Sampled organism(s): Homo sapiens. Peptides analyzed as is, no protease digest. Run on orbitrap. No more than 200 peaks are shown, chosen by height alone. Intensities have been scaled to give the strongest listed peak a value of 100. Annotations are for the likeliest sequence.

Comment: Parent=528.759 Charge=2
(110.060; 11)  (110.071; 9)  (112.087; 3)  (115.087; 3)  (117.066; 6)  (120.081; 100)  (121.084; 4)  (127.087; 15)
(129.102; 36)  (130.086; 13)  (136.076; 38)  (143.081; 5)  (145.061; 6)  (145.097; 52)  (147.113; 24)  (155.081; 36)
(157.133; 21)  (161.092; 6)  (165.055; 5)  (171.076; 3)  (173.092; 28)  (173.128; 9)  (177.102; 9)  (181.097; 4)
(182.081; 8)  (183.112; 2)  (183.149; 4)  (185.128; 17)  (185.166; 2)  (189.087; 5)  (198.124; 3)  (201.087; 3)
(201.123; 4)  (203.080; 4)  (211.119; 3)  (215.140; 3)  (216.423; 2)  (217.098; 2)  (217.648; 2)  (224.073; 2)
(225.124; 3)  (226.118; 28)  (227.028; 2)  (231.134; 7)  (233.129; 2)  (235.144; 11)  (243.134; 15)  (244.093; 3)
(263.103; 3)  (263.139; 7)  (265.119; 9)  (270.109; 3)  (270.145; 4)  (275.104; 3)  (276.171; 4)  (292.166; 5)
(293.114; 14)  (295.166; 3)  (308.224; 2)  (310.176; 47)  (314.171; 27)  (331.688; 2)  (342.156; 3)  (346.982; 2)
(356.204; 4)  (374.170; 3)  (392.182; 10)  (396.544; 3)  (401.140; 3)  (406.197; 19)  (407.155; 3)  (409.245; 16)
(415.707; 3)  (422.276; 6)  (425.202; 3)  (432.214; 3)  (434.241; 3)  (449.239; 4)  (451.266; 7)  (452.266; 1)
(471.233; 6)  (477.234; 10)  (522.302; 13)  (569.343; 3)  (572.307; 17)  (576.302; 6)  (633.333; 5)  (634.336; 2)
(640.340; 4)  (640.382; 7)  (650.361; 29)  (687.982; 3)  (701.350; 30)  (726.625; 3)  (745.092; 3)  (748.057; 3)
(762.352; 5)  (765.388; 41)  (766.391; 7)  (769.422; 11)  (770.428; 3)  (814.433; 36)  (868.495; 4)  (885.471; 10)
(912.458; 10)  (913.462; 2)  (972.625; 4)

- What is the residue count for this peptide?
  9 residues.

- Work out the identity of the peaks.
  182.081 (y1 +Y); 295.166 (y2 +L); 451.266 (y3 +R); 522.302 (y4 +A); 650.361 (y5 +Q); 765.388 (y6 +D); 912.458 (y7 +F); 145.061 (b2 +SG); 407.155 (b4 +FD); 762.352 (b7 +QAR); 434.241 (y3-17); 633.333 (y5-17); 117.066 (a2); 356.204 (int. QAR); 471.233 (int. DQAR); 112.087 (immonium R-17); 120.081 (immonium F); 136.076 (immonium Y); 121.084 (immonium F iso1); 452.266 (y3 iso1); 634.336 (y5-17 iso1); 766.391 (y6 iso1); 913.462 (y7 iso1)

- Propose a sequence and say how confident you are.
  #1 SGFDQARLY | almost certain
Apparently also in the isolation window: ATALEYVYK, 2+, precursor 529.28. Ions: 147.113 (y1); 173.092 (b2); 310.176 (y2); 409.245 (y3); 572.307 (y4); 701.350 (y5); 814.433 (y6); 885.471 (y7)